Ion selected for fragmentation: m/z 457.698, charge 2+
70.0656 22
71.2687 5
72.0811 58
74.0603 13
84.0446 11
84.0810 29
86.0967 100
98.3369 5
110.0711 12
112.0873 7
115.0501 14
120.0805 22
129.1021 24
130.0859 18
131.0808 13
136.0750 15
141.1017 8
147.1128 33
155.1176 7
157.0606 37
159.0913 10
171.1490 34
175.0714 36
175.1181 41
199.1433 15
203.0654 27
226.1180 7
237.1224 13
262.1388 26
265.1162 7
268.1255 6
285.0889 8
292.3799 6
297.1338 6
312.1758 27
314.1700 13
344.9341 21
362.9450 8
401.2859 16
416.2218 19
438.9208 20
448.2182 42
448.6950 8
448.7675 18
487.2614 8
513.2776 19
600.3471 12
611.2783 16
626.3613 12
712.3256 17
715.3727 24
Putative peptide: SDTYWDK (confidence 0.99)
Modifications: none
Monoisotopic mass: 913.3818 Da
Cleavages seen: 5 of 6
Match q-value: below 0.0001
Species: Bacillus atrophaeus
Precursor neutral mass: 913.381 Da
Peak annotations:
mz,ion
74.0603,immonium T
84.0810,immonium K-NH3
129.1021,y1-H2O
130.0859,y1-NH3
136.0750,immonium Y
147.1128,y1
159.0913,immonium W
175.0714,a2
203.0654,b2
262.1388,y2
297.1338,y4-H2O^2+
448.2182,y3
448.6950,parent-H2O^2+
611.2783,y4
712.3256,y5

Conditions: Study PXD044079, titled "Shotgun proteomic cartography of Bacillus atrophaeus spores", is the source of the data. Species: Bacillus atrophaeus ATCC 9372. Sample details: strain: ATCC 9372; material: spores; extract: SDS-PAGE single band, trypsin digest. The enzyme used for digestion was trypsin. Spectrometer: Q Exactive HF.